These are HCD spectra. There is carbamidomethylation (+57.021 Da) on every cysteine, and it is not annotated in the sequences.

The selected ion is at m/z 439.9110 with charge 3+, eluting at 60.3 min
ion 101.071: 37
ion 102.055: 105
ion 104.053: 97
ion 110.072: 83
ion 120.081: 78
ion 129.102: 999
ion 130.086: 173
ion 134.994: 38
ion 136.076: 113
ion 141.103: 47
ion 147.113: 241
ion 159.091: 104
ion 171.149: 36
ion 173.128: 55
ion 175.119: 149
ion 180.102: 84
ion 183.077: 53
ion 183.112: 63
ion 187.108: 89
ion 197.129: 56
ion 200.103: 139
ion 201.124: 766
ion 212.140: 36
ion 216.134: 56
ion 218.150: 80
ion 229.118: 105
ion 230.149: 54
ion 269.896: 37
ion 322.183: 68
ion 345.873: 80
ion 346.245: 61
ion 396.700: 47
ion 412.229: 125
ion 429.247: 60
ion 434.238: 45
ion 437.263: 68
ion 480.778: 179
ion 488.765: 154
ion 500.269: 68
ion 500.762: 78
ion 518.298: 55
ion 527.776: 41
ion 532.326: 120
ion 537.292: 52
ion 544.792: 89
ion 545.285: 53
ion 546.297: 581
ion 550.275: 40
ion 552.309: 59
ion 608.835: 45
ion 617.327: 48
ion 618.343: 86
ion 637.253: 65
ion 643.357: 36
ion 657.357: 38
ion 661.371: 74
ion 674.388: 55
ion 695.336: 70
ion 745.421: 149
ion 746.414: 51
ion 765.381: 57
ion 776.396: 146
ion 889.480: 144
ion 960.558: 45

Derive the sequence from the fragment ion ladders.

The 3+ precursor at m/z 439.9110 corresponds to a neutral mass of 1316.711 Da.

y ladder, starting at 19.018 for water plus a proton, read from the C-terminus:
y1 147.113: +128.095 = K
y2 218.150: +71.037 = A
y3 346.245: +128.095 = K
y4 532.326: +186.081 = W
y5 661.371: +129.045 = E
y6 776.396: +115.025 = D
y7 889.480: +113.084 = L/I
Taking the last y ion from MH+ leaves 428.24 = a gap, left open

With a proton (1.007) as the starting point, the b ladder from the N-terminus reads:
b2 230.149: +229.142 = possibly K + T (order not shown)
b4 429.247: +199.098 = possibly A + Q (order not shown)
b6 657.357: +228.110 = possibly D + L/I, or E + V, or M + P (order not shown)

What the steps support is <229.142><199.098>LDEWKAK; they leave the rest open. L is written for L/I.

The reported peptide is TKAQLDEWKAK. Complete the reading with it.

The gap of 229.142 is TK, calculated 229.143.
The gap of 199.098 is AQ, calculated 199.096.
Peptide mass: 1316.709 Da (calculated).

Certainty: 0.99
Annotation:
101.07,immonium Q
102.06,immonium E
129.10,y1-18
130.09,y1-17
147.11,y1
159.09,immonium W
201.12,y2-17
212.14,b2-18
218.15,y2
230.15,b2
322.18,y5-18^2
346.25,y3
429.25,b4
434.24,precursor-17^3
500.27,y8-18^2
500.76,y8-17^2
532.33,y4
544.79,y9^2
608.84,y10^2
643.36,y5-18
657.36,b6
661.37,y5
776.40,y6
889.48,y7